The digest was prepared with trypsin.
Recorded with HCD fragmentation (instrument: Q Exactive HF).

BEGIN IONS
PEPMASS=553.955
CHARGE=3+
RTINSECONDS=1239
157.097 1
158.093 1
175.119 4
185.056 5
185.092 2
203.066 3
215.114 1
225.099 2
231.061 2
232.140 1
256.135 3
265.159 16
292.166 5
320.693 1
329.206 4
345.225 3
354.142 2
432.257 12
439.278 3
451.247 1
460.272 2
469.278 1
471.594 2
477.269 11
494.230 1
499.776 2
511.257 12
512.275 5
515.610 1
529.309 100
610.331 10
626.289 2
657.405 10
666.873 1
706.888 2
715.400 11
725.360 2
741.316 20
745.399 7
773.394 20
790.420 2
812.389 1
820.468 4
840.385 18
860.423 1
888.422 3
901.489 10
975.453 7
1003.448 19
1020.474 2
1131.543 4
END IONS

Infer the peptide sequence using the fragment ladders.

Precursor m/z = 553.955, charge = 3+, neutral mass = 1658.843 Da.

Series: y; read from: C-terminus; start: water plus a proton (19.018):
y1 175.119: +156.101 = R
y2 232.140: +57.021 = G
y3 345.225: +113.085 = L/I
y4 432.257: +87.032 = S
y5 529.309: +97.052 = P
y6 657.405: +128.096 = K
y7 820.468: +163.063 = Y
Step from the last y ion to MH+: 839.38 = a gap that this step does not resolve

We read the b series from the N-terminus, starting from a proton (1.007):
b2 231.061: +230.054 = a mass that would fit D + D
b ion 626.289: +395.228 = a gap that this step does not resolve
b ion 741.316: +115.027 = D
b ion 840.385: +99.069 = V
b ion 1003.448: +163.063 = Y
b ion 1131.543: +128.095 = K

Result: <gap 230.054><gap 395.228>DVYKPSLGR, incomplete where a mass is shown. Any L could be I.

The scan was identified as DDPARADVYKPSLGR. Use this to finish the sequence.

The gap of 230.054 is DD, calculated 230.054.
The gap of 395.228 is PARA, calculated 395.228.
Peptide mass: 1658.838 Da (calculated).

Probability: 99%
Peak identities:
- int. PS-CO, 157.097
- y1-NH3+, 158.093
- y1+, 175.119
- int. PS, 185.092
- a2+, 203.066
- y2-NH3+, 215.114
- b2+, 231.061
- y2+, 232.140
- y5++, 265.159
- int. YK, 292.166
- y6-NH3++, 320.693
- y6++, 329.206
- y3+, 345.225
- y4+, 432.257
- y8++, 460.272
- y13+++, 477.269
- y14+++, 515.610
- y5+, 529.309
- int. PARADV, 610.331
- b6+, 626.289
- y6+, 657.405
- y12++, 666.873
- y13-NH3++, 706.888
- y13++, 715.400
- b7+, 741.316
- a8+, 812.389
- y7+, 820.468
- b8+, 840.385
- a9+, 975.453
- b9+, 1003.448
- b10+, 1131.543